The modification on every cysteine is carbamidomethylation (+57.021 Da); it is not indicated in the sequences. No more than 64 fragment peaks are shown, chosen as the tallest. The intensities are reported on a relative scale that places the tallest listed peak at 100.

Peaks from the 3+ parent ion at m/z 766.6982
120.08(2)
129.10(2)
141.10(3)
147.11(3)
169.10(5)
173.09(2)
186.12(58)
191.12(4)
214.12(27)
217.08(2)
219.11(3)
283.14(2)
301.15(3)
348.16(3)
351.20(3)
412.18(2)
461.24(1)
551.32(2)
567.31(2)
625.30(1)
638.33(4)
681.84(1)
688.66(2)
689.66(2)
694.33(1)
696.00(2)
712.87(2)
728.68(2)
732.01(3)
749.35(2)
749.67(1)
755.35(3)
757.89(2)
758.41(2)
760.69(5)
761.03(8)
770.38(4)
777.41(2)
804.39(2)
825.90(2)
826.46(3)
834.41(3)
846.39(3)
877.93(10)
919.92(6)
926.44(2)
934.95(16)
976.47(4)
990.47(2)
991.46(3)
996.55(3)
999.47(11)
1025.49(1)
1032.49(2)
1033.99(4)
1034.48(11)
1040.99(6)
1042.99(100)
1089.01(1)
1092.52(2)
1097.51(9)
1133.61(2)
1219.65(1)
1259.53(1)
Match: NVSENSQDYQHGIFQSIGFK
Reliability: 99%
Next best: none close
Chemical formula: C101H148N28O34; Theoretical neutral mass: 2297.0713 Da; Cleavages seen: 13 of 19; Residues whose order the peaks leave open: Y9-Q10, G12-Q15, S16-I17, G18-F19
Fragment matches:
120.08(2) <immonium F>
129.10(2) <y1-H2O>
141.10(3) <unassigned>
147.11(3) <y1>
169.10(5) <unassigned>
173.09(2) <unassigned>
186.12(58) <a2>
191.12(4) <unassigned>
214.12(27) <b2>
217.08(2) <int(SE)>
219.11(3) <unassigned>
283.14(2) <b3-H2O>
301.15(3) <b3>
348.16(3) <unassigned>
351.20(3) <y3>
412.18(2) <b4-H2O>
461.24(1) <unassigned>
551.32(2) <y5>
567.31(2) <y10(2+)>
625.30(1) <unassigned>
638.33(4) <unassigned>
681.84(1) <unassigned>
688.66(2) <unassigned>
689.66(2) <unassigned>
694.33(1) <unassigned>
696.00(2) <unassigned>
712.87(2) <y12(2+)>
728.68(2) <y19(3+)>
732.01(3) <unassigned>
749.35(2) <unassigned>
749.67(1) <unassigned>
755.35(3) <unassigned>
757.89(2) <unassigned>
758.41(2) <unassigned>
760.69(5) <parent-H2O(3+)>
761.03(8) <parent-NH3(3+)>
770.38(4) <y13(2+)>
777.41(2) <unassigned>
804.39(2) <unassigned>
825.90(2) <y14-NH3(2+)>
826.46(3) <unassigned>
834.41(3) <y14(2+)>
846.39(3) <unassigned>
877.93(10) <y15(2+)>
919.92(6) <unassigned>
926.44(2) <y16-NH3(2+)>
934.95(16) <y16(2+)>
976.47(4) <unassigned>
990.47(2) <y17-H2O(2+)>
991.46(3) <unassigned>
996.55(3) <y9>
999.47(11) <y17(2+)>
1025.49(1) <unassigned>
1032.49(2) <unassigned>
1033.99(4) <y18-H2O(2+)>
1034.48(11) <y18-NH3(2+)>
1040.99(6) <unassigned>
1042.99(100) <y18(2+)>
1089.01(1) <unassigned>
1092.52(2) <y19(2+)>
1097.51(9) <unassigned>
1133.61(2) <y10>
1219.65(1) <unassigned>
1259.53(1) <unassigned>

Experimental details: Sample details: run type: standard. Fragmented using HCD. Origin: chemical peptide synthesis.